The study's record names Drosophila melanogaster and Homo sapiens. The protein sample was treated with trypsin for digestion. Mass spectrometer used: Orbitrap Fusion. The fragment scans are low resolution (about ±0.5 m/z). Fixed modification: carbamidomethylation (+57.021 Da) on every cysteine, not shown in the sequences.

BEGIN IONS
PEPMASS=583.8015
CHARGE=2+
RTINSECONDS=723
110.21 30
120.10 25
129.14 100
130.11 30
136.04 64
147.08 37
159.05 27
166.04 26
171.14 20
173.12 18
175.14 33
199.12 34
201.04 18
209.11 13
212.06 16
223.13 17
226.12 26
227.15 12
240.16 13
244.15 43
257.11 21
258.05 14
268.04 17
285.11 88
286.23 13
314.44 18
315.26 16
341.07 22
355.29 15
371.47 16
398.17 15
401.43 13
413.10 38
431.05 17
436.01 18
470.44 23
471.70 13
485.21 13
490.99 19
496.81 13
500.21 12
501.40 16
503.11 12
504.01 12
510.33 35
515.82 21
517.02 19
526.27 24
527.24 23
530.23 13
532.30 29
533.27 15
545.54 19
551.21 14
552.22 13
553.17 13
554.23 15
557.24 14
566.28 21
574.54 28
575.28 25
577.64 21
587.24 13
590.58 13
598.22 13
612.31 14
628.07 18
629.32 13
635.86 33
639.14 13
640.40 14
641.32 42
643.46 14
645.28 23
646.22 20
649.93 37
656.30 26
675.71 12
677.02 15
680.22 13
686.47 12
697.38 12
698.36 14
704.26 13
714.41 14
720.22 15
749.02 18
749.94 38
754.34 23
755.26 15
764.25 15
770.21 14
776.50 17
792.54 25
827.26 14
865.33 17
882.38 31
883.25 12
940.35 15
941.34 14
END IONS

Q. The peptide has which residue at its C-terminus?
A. Lysine (K)

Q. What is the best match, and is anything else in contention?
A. {"FHQLPNDAPK": "very high"}

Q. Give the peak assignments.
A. 129.14: y1-H2O; 147.08: y1; 226.12: y2-H2O; 244.15: y2; 257.11: a2; 285.11: b2; 413.10: b3; 510.33: y9^2+; 526.27: b4; 641.32: y6; 754.34: y7; 882.38: y8; 883.25: y8 isotope

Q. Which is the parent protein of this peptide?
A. Protein suppressor of sable (su(sable), P22293, Drosophila melanogaster), residues 1098 to 1107.